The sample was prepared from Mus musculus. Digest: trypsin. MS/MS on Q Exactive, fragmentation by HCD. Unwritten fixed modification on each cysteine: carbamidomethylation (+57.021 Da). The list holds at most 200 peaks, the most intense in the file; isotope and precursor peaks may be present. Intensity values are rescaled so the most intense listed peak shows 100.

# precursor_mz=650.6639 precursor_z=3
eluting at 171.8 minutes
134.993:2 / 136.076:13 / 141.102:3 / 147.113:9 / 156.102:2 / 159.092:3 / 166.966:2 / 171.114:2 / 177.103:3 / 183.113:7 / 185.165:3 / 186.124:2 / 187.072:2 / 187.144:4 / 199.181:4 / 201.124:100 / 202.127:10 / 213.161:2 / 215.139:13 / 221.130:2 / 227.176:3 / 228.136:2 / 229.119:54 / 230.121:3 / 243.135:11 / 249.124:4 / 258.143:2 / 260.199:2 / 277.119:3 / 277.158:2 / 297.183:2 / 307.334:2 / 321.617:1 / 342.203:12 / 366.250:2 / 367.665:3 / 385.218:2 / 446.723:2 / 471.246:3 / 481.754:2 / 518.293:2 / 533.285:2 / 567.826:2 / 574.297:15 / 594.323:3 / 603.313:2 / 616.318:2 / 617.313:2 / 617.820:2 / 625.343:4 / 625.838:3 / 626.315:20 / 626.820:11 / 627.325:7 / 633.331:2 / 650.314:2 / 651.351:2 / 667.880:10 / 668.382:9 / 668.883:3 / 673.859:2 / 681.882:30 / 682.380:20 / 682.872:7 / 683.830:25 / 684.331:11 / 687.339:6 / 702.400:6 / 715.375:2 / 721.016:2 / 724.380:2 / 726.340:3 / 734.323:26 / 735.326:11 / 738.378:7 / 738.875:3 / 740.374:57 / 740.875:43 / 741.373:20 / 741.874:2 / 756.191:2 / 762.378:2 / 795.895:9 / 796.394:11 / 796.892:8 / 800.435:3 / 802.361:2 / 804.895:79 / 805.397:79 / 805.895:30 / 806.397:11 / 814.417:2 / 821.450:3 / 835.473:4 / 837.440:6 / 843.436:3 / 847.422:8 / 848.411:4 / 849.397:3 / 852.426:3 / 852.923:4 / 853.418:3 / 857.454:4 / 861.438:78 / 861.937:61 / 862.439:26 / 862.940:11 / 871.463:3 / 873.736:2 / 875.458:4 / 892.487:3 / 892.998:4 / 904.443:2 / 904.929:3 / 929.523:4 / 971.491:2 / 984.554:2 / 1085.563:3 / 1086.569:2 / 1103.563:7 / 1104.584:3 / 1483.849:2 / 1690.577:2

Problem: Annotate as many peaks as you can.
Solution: 187.144 [int. TI-CO] | 199.181 [int. LL-CO] | 201.124 [a2] | 202.127 [a2 isotope] | 215.139 [int. TI] | 221.130 [int. FT-CO] | 227.176 [int. LL] | 229.119 [b2] | 230.121 [b2 isotope] | 243.135 [int. LE] | 249.124 [int. FT] | 342.203 [b3] | 367.665 [y6++] | 385.218 [y3-H2O] | 471.246 [b4] | 574.297 [y5] | 617.313 [y10-H2O++] | 617.820 [y10-H2O++ isotope] | 626.315 [y10++] | 626.820 [y10++ isotope] | 627.325 [y10++ 2nd isotope] | 683.830 [y11++] | 684.331 [y11++ isotope] | 734.323 [y6] | 735.326 [y6 isotope] | 740.374 [y12++] | 740.875 [y12++ isotope] | 741.373 [y12++ 2nd isotope] | 741.874 [y12++ 3rd isotope] | 795.895 [y13-H2O++] | 796.394 [y13-NH3++] | 796.892 [y13-NH3++ isotope] | 804.895 [y13++] | 805.397 [y13++ isotope] | 805.895 [y13++ 2nd isotope] | 806.397 [y13++ 3rd isotope] | 837.440 [b7-H2O] | 843.436 [b14-H2O++] | 847.422 [y7] | 852.426 [b14++] | 852.923 [y14-NH3++] | 853.418 [y14-NH3++ isotope] | 861.438 [y14++] | 861.937 [y14++ isotope] | 862.439 [y14++ 2nd isotope] | 862.940 [y14++ 3rd isotope] | 1085.563 [b9-H2O] | 1086.569 [b9-H2O isotope] | 1103.563 [b9]

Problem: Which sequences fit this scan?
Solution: DLLEIDRFTICGNRID (confident, 99%)

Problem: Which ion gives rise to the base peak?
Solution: mz=201.124; ion=a2; description=the first 2 residues (DL), charge 1+, minus CO

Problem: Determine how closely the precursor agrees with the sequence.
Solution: By calculation the m/z is 650.6632, which means an error of +1.1 ppm.

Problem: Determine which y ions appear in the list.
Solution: y5, y6, y7, y10, y11, y12, y13 and y14.